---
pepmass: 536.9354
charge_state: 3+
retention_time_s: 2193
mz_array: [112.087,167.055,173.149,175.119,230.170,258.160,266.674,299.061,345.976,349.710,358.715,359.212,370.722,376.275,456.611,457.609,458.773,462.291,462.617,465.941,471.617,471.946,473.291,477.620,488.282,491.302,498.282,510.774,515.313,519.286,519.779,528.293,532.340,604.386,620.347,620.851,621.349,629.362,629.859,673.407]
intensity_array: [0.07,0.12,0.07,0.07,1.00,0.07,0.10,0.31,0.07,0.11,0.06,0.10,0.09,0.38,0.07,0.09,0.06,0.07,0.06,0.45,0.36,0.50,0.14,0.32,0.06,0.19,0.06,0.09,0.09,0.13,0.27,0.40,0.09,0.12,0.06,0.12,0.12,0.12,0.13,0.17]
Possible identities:
  (+229.16)-ERS(+79.97)RS(+79.97)IDK(+229.16): very high, 99%
PTMs: a TMT 6/10/11-plex tag on the N-terminus, phosphorylation on S3, phosphorylation on S5 and a TMT 6/10/11-plex tag on K8; Molecular formula: C55[13C]8H113N17[15N]2O25P2; Mass error: +0.3 ppm; Explained intensity: 36%; Cleavages seen: 5 of 7; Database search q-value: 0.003; Protein match: Arginine/serine-rich protein PNISR (PNISR, Q8TF01); Location: 668-675; Taxon: Homo sapiens; Precursor neutral mass: 1607.784 Da
Annotated peaks: 112.087: immonium R-NH3, 230.170: cleaved tag, 258.160: b2^2, 359.212: b1, 370.722: b4-H3PO4^2, 376.275: y1, 473.291: y2-H2O, 491.302: y2, 498.282: b2-NH3, 515.313: b2, 604.386: y3, 673.407: y4-H3PO4

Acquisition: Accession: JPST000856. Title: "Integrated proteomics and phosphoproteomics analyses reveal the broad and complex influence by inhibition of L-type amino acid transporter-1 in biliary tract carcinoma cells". The biological material was derived from Homo sapiens. Sample details: strain: KKU-055; material: biliary tract cancer cells; extract: IMAC phosphopeptide enrichment. Protein digestion was performed with trypsin. These spectra were measured on Q Exactive.